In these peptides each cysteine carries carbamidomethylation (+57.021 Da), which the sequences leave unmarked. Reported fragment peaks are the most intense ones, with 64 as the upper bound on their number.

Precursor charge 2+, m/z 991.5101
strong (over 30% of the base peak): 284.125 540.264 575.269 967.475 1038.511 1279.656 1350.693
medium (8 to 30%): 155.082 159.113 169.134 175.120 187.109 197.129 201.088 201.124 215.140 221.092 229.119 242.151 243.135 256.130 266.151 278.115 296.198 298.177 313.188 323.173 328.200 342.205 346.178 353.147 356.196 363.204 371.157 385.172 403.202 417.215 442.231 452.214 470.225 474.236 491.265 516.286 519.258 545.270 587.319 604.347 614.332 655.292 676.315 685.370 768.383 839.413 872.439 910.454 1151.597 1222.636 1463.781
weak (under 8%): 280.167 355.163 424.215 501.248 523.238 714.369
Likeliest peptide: YGGLGALAGALAGAAIDHNNR [0.99]
Matched intensity: 49% | Residues whose order the peaks leave open: Y1-G2, L4-A6
Explained peaks: y1 (175.120) | y3 (403.202) | y4 (540.264) | y5 (655.292) | y6 (768.383) | y7 (839.413) | y8 (910.454) | y9 (967.475) | y10 (1038.511) | y11 (1151.597) | y12 (1222.636) | y13 (1279.656) | y14 (1350.693) | y15 (1463.781) | b2 (221.092) | b3 (278.115) | b6 (519.258) | y4-NH3 (523.238) | b6-H2O (501.248) | b7-H2O (614.332) | b8-H2O (685.370) | a6 (491.265) | internal ID-CO (201.124) | internal ID (229.119) | internal LGA (242.151) | internal GALA (313.188)

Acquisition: Protease for the digest: trypsin. Acquisition details: instrument Q Exactive, fragmentation HCD.